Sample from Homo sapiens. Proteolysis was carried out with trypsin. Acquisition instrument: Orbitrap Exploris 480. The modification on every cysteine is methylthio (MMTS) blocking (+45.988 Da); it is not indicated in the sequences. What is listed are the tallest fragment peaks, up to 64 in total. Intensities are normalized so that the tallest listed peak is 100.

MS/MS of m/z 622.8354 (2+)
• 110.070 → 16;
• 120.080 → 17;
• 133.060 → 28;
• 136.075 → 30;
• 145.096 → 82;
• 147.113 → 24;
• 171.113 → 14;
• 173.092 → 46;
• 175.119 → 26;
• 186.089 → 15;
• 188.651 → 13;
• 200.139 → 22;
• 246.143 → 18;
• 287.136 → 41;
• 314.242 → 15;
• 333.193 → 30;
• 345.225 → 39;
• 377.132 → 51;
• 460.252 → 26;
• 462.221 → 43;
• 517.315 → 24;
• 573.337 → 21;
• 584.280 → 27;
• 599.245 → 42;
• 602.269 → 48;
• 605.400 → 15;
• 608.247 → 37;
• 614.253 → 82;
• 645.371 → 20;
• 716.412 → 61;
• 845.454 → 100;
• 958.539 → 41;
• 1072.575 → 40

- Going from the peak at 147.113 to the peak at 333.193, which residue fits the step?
  Gap of 186.080 observed, consistent with residue mass 186.079 for tryptophan (W).

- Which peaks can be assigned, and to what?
  145.096: a2 | 147.113: y1 | 173.092: b2 | 186.089: int. AN | 287.136: b3 | 333.193: y2 | 517.315: y4 | 645.371: y5 | 716.412: y6 | 845.454: y7 | 958.539: y8 | 1072.575: y9

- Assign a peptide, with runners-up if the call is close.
  #1 TANLEAQALWK (firm, 99%)

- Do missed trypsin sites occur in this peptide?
  Missed sites: 0.

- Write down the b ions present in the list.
  b2 and b3.

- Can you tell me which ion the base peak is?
  m/z 845.454 is y7: the last 7 residues (EAQALWK), charge 1+.